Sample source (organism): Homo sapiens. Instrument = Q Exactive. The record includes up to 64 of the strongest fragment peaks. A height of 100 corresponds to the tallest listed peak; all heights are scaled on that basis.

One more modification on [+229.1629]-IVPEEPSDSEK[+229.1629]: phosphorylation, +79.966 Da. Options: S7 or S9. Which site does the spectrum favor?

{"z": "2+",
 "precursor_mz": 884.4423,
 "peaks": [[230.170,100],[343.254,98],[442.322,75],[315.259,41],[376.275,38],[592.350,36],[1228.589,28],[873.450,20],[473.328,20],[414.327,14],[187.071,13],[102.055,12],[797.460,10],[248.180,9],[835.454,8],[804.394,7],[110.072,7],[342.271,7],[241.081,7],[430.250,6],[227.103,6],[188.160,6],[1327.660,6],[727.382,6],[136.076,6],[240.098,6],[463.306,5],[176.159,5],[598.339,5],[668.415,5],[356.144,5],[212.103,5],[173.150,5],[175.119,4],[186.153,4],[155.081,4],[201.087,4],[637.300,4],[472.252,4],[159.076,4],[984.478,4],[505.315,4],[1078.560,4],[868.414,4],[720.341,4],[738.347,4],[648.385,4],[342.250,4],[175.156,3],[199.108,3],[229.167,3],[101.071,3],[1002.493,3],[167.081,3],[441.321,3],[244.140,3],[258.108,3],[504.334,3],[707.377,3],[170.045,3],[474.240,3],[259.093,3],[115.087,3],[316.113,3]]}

The fragment evidence, y3 at 592.350 and y4 at 707.377, agrees with S7 but not with S9. Assigned site S7: [+229.1629]-IVPEEPS[+79.9663]DSEK[+229.1629].

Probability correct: 99%
Marked peaks:
* 230.170 = whole tag
* 343.254 = b1
* 442.322 = b2
* 315.259 = a1
* 376.275 = y1
* 592.350 = y3
* 1228.589 = y9-H3PO4
* 873.450 = y6-H3PO4
* 414.327 = a2
* 102.055 = imm E
* 797.460 = b5
* 835.454 = p-H3PO4++
* 241.081 = internal-EE-H2O
* 227.103 = internal-PE
* 1327.660 = y10-H3PO4
* 668.415 = b4
* 356.144 = internal-PEE
* 505.315 = y2
* 1078.560 = b8-H3PO4
* 199.108 = internal-PE-CO
* 1002.493 = y7-H3PO4
* 707.377 = y4
* 259.093 = internal-EE